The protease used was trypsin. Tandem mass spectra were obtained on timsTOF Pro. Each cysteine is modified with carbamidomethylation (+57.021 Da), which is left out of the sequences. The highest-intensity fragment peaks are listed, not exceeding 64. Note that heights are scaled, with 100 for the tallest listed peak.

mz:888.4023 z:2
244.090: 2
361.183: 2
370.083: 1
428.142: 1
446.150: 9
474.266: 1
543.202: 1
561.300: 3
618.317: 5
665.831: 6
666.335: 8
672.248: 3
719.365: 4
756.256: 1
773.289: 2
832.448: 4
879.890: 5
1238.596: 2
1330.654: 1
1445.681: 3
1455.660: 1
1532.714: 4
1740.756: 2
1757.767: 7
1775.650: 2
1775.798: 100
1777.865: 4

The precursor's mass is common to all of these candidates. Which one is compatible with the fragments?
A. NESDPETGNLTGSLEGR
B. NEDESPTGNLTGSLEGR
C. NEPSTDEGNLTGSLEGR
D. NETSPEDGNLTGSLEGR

Final answer: A, NESDPETGNLTGSLEGR.

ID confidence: 99%
Labelled peaks: 244.090 b2, 361.183 y3, 428.142 b4-H2O, 446.150 b4, 474.266 y4, 543.202 b5, 561.300 y5, 618.317 y6, 665.831 y13 2+, 666.335 y13 2+ isotope, 672.248 b6, 719.365 y7, 773.289 b7, 832.448 y8, 879.890 prec-NH3 2+, 1330.654 y13, 1445.681 y14, 1532.714 y15, 1775.798 prec